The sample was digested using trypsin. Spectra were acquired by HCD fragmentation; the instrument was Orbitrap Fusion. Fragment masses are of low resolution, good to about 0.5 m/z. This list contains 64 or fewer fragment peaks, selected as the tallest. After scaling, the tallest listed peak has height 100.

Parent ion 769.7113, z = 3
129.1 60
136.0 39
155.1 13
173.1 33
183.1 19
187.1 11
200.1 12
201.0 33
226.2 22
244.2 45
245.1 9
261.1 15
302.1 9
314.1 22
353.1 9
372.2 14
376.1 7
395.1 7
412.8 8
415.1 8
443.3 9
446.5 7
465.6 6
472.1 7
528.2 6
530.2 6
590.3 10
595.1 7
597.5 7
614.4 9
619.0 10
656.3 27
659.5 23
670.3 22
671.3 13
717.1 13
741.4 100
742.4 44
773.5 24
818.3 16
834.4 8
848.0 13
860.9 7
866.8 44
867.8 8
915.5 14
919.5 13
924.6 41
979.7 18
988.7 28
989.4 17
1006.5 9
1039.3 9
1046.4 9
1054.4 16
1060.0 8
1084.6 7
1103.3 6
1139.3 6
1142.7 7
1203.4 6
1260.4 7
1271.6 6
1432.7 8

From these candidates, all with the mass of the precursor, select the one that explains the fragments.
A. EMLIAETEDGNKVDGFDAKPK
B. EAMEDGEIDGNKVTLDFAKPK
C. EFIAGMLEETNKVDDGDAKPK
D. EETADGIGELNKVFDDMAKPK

The answer is B.

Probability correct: 0.99
Peak labels:
y1-18	129.1
y2	244.2
y16^2	866.8
b2	201.0
a2	173.1
y18^2	988.7
y14^2	773.5
y12^2 or y18^3	659.5
b3-18	314.1
y2-18	226.2
b2-18	183.1
y18-18^2	979.7
y19^2	1054.4
y7	818.3
y3	372.2
y17-17^2 or y17-18^2	915.5
y13^2	717.1
y8	919.5
y5	590.3
y4	443.3
y6^2	353.1
y13	1432.7
b12-18	1271.6